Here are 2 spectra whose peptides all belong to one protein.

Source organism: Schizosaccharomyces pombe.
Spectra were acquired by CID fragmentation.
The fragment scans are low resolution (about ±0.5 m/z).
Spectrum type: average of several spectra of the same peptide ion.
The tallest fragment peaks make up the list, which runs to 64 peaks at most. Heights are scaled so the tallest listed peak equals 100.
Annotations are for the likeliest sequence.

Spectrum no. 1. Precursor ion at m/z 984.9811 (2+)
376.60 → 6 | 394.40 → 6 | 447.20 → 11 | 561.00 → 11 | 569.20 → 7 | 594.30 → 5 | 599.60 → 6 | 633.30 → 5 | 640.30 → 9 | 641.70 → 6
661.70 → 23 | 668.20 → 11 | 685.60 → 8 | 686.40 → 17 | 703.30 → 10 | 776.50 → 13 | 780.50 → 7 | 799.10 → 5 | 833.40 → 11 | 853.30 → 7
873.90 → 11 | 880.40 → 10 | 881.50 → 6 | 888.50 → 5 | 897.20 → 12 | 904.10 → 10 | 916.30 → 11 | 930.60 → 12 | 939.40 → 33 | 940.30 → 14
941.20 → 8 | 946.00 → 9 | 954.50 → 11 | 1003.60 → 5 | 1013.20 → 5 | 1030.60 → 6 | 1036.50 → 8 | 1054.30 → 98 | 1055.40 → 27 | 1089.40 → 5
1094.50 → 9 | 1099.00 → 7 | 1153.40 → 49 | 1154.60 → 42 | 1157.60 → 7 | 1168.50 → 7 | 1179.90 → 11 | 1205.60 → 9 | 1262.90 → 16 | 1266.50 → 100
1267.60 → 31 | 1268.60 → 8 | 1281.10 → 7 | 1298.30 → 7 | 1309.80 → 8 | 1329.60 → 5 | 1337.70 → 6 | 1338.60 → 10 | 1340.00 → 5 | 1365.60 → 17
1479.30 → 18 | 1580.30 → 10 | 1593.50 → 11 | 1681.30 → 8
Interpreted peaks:
447.20,y5
686.40,b6-NH3
703.30,b6
776.50,y8
897.20,b8-H2O
939.40,y9
940.30,y9 13C
1013.20,b9-NH3
1030.60,b9
1036.50,y10-H2O
1054.30,y10
1055.40,y10 13C
1153.40,y11
1154.60,y11 13C
1266.50,y12
1267.60,y12 13C
1365.60,y13
1593.50,b14
Proposed peptide: WTTTNVLVDYDTLAGGDK (99%)

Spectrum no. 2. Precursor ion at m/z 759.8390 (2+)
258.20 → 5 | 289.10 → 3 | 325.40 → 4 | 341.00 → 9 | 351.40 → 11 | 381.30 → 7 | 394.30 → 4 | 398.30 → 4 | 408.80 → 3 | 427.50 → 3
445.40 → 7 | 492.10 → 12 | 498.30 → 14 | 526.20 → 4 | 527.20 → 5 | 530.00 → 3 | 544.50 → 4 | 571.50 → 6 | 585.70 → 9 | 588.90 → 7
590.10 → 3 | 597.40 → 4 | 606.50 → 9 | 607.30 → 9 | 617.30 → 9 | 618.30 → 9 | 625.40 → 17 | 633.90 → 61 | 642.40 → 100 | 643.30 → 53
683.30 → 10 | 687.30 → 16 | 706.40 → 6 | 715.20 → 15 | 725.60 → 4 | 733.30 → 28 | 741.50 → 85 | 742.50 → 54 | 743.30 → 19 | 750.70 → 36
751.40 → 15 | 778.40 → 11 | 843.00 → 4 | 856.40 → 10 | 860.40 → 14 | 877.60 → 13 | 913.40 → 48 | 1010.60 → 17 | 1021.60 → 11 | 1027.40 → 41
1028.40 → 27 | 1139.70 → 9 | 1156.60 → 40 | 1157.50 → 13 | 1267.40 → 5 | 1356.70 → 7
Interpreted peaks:
394.30,y3-NH3
492.10,b4
498.30,y4
606.50,b5
625.40,y6-NH3
633.90,y12-H2O 2+
642.40,y6
643.30,y6 13C
741.50,y7
750.70,precursor-H2O 2+
778.40,b7
856.40,y8
860.40,b8-NH3
877.60,b8
913.40,y9
1010.60,y10-NH3
1021.60,b10
1027.40,y10
1028.40,y10 13C
1139.70,y11-NH3
1156.60,y11
1157.50,y11 13C
Proposed peptide: YAQENGDVGSSYTK (99%)

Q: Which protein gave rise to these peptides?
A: Pre-mRNA-splicing factor prp12 (prp12, Q9UTT2).

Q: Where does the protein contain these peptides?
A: YAQENGDVGSSYTK (829-842), WTTTNVLVDYDTLAGGDK (1022-1039).

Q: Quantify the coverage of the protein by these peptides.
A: That is 32 of 1206 residues, so 3%.